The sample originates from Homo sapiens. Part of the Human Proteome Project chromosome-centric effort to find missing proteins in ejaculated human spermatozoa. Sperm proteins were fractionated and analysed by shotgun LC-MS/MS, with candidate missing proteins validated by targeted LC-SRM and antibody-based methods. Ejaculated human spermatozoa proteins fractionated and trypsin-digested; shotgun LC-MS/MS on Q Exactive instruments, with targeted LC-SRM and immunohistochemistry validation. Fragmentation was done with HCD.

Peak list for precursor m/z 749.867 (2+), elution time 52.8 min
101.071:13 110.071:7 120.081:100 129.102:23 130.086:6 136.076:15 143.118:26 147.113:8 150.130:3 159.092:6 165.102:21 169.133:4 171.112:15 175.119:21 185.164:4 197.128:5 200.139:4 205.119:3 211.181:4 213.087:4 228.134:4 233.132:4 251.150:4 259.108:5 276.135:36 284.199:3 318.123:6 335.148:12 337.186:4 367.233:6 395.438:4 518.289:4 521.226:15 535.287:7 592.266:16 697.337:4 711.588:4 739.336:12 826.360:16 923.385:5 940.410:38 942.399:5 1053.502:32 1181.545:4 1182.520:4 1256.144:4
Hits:
1. GIFQINSFAWC[Carbamidomethyl]R | firm, 99%
Theoretical neutral mass: 1497.7187 Da; Share of listed intensity explained: 69%; Bond coverage: 10 of 11; Precursor neutral mass: 1497.719 Da
Labelled peaks:
101.071 13 imm. Q
110.071 7 ?
120.081 100 imm. F
129.102 23 ?
130.086 6 ?
136.076 15 ?
143.118 26 a2
147.113 8 ?
150.130 3 ?
159.092 6 imm. W
165.102 21 ?
169.133 4 ?
171.112 15 b2
175.119 21 y1
185.164 4 ?
197.128 5 ?
200.139 4 int(IN-28)
205.119 3 ?
211.181 4 ?
213.087 4 ?
228.134 4 int(IN)
233.132 4 ?
251.150 4 ?
259.108 5 ?
276.135 36 int(FQ)
284.199 3 ?
318.123 6 y2-17
335.148 12 y2
337.186 4 ?
367.233 6 ?
395.438 4 ?
518.289 4 ?
521.226 15 y3
535.287 7 ?
592.266 16 y4
697.337 4 ?
711.588 4 ?
739.336 12 y5
826.360 16 y6
923.385 5 y7-17
940.410 38 y7
942.399 5 ?
1053.502 32 y8
1181.545 4 y9
1182.520 4 ?
1256.144 4 ?